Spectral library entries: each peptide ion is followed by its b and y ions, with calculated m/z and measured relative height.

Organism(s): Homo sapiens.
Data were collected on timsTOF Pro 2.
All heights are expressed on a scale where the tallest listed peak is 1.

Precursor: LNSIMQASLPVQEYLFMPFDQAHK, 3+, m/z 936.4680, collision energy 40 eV
284.172,0.53 y2|315.166,0.40 b3|355.209,0.43 y3|373.185,0.58 y6^2|421.711,0.82 y7^2
428.250,0.14 b4|483.267,0.19 y4|487.232,0.54 y8^2|559.291,0.71 b5|560.766,0.45 y9^2
598.294,0.45 y5|617.308,0.64 y10^2|687.349,0.46 b6|698.840,0.73 y11^2|745.363,0.28 y6
758.387,0.22 b7|827.390,0.57 y13^2|842.416,0.77 y7|845.419,0.27 b8|925.451,0.94 y15^2
958.503,0.36 b9|973.456,0.39 y8|981.993,1.00 y16^2|1025.509,0.70 y17^2|1061.027,0.46 y18^2
1120.524,0.68 y9|1125.057,0.78 y19^2|1154.624,0.36 b11|1190.577,0.83 y20^2|1233.609,0.30 y10
1247.119,0.76 y21^2|1282.682,0.29 b12|1290.635,0.54 y22^2|1347.656,0.56 y23^2|1396.672,0.52 y11
1411.725,0.13 b13|1653.773,0.24 y13

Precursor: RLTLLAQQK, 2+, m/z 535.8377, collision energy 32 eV
275.171,0.31 y2|371.240,0.23 b3|403.230,0.41 y3|474.267,0.40 y4|484.324,0.44 b4
587.351,0.52 y5|597.408,0.32 b5|668.445,1.00 b6|700.435,0.15 y6|796.504,0.53 b7
801.483,0.21 y7|924.562,0.49 b8

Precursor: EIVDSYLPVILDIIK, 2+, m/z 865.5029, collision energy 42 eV
243.134,0.66 b2|342.202,0.59 b3|457.229,0.65 b4|488.308,0.41 y4|544.261,0.61 b5
601.392,0.29 y5|707.325,0.48 b6|714.476,0.47 y6|820.409,0.66 b7|910.597,0.47 y8
1023.681,1.00 y9|1186.745,0.64 y10|1273.777,0.40 y11|1388.804,0.53 y12

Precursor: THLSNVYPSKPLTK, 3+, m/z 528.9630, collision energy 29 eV
385.742,0.70 y7^2|458.297,0.85 y4|553.273,0.33 b5|652.341,0.46 b6|669.364,1.00 b12^2
770.477,0.72 y7|815.405,0.42 b7|933.540,0.64 y8

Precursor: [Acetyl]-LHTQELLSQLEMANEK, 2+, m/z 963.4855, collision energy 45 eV
592.276,1.00 y5|764.394,0.93 b6|834.403,0.68 y7|877.478,0.46 b7|964.510,0.54 b8
1049.493,0.58 y9|1092.568,0.86 b9|1162.577,0.10 y10|1465.736,0.08 b12

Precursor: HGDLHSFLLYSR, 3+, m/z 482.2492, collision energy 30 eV
280.632,0.54 b5^2|310.115,0.98 b3|324.148,0.55 b6^2|423.199,0.29 b4|425.214,0.31 y3
443.245,0.14 y7^2|538.298,1.00 y4|560.258,0.23 b5|647.290,0.19 b6|651.382,0.35 y5
654.341,0.52 y11^2|798.451,0.24 y6|885.483,0.40 y7|907.442,0.18 b8|1022.542,0.29 y8